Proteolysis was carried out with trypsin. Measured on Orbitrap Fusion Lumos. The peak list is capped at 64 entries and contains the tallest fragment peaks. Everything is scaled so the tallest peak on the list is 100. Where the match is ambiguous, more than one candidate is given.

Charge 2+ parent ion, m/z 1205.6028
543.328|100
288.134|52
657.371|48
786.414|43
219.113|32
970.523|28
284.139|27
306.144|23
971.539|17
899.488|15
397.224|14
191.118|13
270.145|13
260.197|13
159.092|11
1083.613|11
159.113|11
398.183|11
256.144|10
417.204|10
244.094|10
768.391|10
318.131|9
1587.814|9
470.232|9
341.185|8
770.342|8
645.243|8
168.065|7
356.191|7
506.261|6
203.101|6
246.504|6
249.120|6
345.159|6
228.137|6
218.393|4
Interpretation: FASVTESTDFNQLAIENPWLK
P(correct): 0.99
Monoisotopic mass: 2409.1852 Da
Error: +2.4 ppm
Share of listed intensity explained: 72%
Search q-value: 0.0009
Measured neutral mass: 2409.191 Da
Residues whose order the peaks leave open: F1-A2, V4-T5, E6-T8, D9-Q12, L13-I15, P18-W19, L20-K21
Peak assignments: 159.092 -> imm W, 191.118 -> a2, 219.113 -> b2, 244.094 -> internal EN, 256.144 -> internal PW-CO, 260.197 -> y2, 284.139 -> internal PW, 288.134 -> b3-H2O, 306.144 -> b3, 318.131 -> internal TES, 356.191 -> internal NQL, 397.224 -> internal PWL, 398.183 -> internal NPW, 506.261 -> b5, 543.328 -> y4, 657.371 -> y5, 786.414 -> y6, 1083.613 -> y9, 1587.814 -> y13